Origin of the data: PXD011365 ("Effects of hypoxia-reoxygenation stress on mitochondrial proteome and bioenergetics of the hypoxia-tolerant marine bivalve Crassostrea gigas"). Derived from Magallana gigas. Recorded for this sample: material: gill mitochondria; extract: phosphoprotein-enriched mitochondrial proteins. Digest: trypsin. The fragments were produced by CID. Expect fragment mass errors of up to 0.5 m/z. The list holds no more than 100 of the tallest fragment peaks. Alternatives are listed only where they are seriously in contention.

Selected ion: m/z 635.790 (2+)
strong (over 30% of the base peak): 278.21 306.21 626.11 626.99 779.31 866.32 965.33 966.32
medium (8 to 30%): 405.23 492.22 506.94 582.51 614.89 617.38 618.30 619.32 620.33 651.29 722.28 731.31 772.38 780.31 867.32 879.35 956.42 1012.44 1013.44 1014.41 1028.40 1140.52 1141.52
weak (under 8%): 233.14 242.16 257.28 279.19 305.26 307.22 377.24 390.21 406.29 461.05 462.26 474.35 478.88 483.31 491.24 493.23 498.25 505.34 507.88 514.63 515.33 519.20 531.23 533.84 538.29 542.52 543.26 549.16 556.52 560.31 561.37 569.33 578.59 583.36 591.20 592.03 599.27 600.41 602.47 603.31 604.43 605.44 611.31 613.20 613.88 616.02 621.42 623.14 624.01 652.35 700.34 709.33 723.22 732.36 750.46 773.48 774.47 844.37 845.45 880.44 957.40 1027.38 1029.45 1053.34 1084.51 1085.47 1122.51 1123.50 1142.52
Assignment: (cam)-TFVSGAC(cam)DASAK - medium
Measured neutral mass: 1269.565 Da
Matched peaks:
866.32: y9
965.33: y10
779.31: y8
306.21: b2
278.21: a2
405.23: b3
867.32: y9 isotope
492.22: b4
651.29: y6
722.28: y7
620.33: b6
377.24: a3
531.23: b5-H2O
305.26: y3
491.24: y5
652.35: y6 isotope
549.16: b5
406.29: b3 isotope
493.23: b4 isotope
723.22: y7 isotope
621.42: b6 isotope
1053.34: b10